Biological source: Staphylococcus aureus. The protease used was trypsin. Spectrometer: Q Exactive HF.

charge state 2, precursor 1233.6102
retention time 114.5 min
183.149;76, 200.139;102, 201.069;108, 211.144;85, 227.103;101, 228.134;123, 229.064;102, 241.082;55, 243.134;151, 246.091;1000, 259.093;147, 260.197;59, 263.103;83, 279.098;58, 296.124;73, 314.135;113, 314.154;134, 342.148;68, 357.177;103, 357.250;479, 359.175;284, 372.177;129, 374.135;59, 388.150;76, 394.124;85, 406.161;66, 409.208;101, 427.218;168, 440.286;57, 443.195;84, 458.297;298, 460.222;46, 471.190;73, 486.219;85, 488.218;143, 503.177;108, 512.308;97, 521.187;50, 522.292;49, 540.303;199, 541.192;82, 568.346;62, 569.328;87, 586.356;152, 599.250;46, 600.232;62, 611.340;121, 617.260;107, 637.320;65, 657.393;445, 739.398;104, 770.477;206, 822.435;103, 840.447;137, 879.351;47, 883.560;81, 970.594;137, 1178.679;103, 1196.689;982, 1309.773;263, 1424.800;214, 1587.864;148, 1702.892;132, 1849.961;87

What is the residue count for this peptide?
A total of 21 residues.

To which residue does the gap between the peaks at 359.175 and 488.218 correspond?
Between the peaks lies a gap of 129.043, matching glutamate (E), for which the residue mass is 129.043.

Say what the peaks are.
y(2) (260.197) | y(3) (357.250) | y(4) (458.297) | y(5) (586.356) | y(6) (657.393) | y(7) (770.477) | y(8) (883.560) | y(9) (970.594) | y(11) (1196.689) | y(12) (1309.773) | y(13) (1424.800) | y(14) (1587.864) | y(15) (1702.892) | y(16) (1849.961) | b(2) (246.091) | b(3) (359.175) | b(4) (488.218) | b(5) (617.260) | b(7) (879.351) | y(4)-H2O (440.286) | y(5)-H2O (568.346) | y(5)-NH3 (569.328) | y(11)-H2O (1178.679) | b(2)-NH3 (229.064) | b(3)-NH3 (342.148) | b(4)-NH3 (471.190) | b(5)-H2O (599.250) | b(5)-NH3 (600.232) | a(4) (460.222) | LP-CO internal (183.149) | NI-CO internal (200.139) | LP internal (211.144) | PE internal (227.103) | NI internal (228.134) | EE-H2O internal (241.082) | IE internal (243.134) | EE internal (259.093) | FD internal (263.103) | DY internal (279.098) | PES-H2O internal (296.124) | PES internal (314.135) | NIE internal (357.177) | IEE internal (372.177) | EEF-H2O internal (388.150) | DYD internal (394.124) | EEF internal (406.161) | LPES internal (427.218) | NIEE internal (486.219) | EEFD internal (521.187) | PESLI internal (540.303) | FDYD internal (541.192) | PESLIA internal (611.340)

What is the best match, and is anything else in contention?
MNIEEFDYDLPESLIAQTPLK
Confidence: very high

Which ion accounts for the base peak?
Peak m/z 246.091 -> b(2): the first 2 residues (MN), charge 1+.

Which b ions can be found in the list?
b2, b3, b4, b5 and b7.